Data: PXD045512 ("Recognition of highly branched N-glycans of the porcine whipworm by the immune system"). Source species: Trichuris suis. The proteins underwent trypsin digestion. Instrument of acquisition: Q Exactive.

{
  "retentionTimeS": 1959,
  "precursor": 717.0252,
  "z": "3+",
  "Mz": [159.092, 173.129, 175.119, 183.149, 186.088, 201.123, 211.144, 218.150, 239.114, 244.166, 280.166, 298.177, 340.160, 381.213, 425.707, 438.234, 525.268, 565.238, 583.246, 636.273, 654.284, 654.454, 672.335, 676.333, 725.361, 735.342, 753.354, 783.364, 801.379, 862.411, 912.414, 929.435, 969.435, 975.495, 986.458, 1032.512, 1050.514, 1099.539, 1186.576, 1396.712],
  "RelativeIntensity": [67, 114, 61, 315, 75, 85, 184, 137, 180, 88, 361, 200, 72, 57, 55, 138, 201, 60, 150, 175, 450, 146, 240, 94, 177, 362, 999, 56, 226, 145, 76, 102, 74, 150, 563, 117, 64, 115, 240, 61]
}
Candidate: THTQDAVPLSLGQEFSGYAK
Confidence in the match: 0.99
Chemical formula: C95H145N25O32; Matched intensity: 88%; Residues the ladder does not order: T1-H2, Q4-D5, A19-K20
Interpreted peaks: 218.150 y2; 381.213 y3; 438.234 y4; 525.268 y5; 672.335 y6; 801.379 y7; 929.435 y8; 986.458 y9; 1099.539 y10; 1186.576 y11; 1396.712 y13; 239.114 b2; 340.160 b3; 583.246 b5; 654.284 b6; 753.354 b7; 425.707 b8^2+; 1050.514 b10; 201.123 y2-NH3; 783.364 y7-H2O; 912.414 y8-NH3; 969.435 y9-NH3; 565.238 b5-H2O; 636.273 b6-H2O; 735.342 b7-H2O; 1032.512 b10-H2O; 725.361 a7; 183.149 int. PL-CO; 186.088 int. GQ; 211.144 int. PL; 280.166 int. PLS-H2O; 298.177 int. PLS